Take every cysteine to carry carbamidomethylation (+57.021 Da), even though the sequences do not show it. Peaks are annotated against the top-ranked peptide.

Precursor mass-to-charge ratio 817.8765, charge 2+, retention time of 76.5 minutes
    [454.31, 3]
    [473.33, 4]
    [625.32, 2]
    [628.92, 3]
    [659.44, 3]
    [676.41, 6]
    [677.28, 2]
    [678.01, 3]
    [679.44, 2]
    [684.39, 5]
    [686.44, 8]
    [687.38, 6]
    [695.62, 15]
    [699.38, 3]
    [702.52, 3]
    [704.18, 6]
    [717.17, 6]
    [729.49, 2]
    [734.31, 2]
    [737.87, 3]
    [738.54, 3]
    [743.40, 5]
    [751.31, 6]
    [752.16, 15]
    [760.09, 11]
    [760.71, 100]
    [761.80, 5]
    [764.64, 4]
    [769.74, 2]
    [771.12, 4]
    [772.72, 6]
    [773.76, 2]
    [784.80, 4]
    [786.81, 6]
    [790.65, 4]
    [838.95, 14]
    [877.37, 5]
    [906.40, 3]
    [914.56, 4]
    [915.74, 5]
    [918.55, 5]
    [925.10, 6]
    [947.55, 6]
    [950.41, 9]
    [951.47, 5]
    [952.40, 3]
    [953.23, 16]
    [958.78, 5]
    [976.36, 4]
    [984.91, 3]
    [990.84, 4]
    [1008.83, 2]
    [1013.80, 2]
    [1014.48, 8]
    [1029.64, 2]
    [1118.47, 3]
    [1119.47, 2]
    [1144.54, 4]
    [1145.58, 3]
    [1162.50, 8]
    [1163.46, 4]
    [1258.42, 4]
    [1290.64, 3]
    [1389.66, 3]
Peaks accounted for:
473.33,y4
659.44,y5 +W
918.55,y7 +KM
760.71,y12^2
717.17,b6
976.36,b8 +KM
1162.50,b9 +W
1290.64,b10 +K
1389.66,b11 +V
1029.64,y8-18
699.38,b6-18
695.62,b11^2 or y11^2
1163.46,b9 M+1
Proposed sequence: DENDNEKMWKVLN, confident
PTMs: none
Calculated mass: 1633.7406 Da
Precursor mass error: -1.3 ppm
Bonds covered: 6 of 12
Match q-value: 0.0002
Measured neutral mass: 1633.738 Da

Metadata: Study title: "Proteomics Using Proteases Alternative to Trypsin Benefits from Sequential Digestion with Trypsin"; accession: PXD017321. The analysed material came from Schizosaccharomyces pombe OY26. Sample details: strain: oy26; material: whole cell lysate; extract: in-gel digest with AspN. Proteolytic enzyme: Asp-N. MS2 spectra: CID, acquired on LTQ Orbitrap Elite. Fragment tolerance: 0.5 m/z.